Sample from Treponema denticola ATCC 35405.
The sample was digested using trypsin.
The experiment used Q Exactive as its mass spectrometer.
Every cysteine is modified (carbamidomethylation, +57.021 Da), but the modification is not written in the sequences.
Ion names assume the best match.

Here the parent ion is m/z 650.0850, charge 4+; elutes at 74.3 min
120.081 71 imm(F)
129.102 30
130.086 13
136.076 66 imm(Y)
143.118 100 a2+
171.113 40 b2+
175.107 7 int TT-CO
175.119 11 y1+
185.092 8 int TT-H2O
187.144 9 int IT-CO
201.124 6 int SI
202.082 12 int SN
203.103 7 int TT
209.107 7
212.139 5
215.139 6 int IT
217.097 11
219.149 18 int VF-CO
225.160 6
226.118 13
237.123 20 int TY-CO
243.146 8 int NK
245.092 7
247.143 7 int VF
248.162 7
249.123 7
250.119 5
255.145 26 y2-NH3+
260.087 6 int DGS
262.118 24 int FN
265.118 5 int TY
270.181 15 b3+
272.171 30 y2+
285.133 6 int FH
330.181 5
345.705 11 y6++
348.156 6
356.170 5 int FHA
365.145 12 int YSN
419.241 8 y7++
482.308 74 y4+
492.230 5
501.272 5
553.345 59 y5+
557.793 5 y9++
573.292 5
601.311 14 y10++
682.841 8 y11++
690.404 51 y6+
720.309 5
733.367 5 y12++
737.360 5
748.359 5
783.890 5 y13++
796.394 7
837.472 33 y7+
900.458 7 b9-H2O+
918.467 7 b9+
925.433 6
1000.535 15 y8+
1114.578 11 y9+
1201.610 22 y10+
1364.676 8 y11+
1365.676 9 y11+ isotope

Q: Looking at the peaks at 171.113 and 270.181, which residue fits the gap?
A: That is a gap of 99.068, so it matches valine (V) (residue mass 99.068).

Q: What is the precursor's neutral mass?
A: Mass (neutral) 2596.311 Da, computed as (m/z − 1.00728) × 4.

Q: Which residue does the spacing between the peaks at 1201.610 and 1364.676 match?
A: The difference is 163.066, which corresponds to tyrosine (Y), residue mass 163.063.

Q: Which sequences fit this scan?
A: GIVFNKDGSITTYSNYFHAPIPR 0.99

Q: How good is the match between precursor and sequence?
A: The mass error is +1.3 ppm, as the calculated m/z is 650.0841.

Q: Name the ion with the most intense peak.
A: The annotation at m/z 143.118 is a2+, which stands for the first 2 residues (GI), charge 1+, minus CO.

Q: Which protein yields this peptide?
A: Lipoprotein, putative (TDE_1072, Q73NT0), residues 588 to 610.

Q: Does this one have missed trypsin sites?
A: Total missed: 1 (after K6).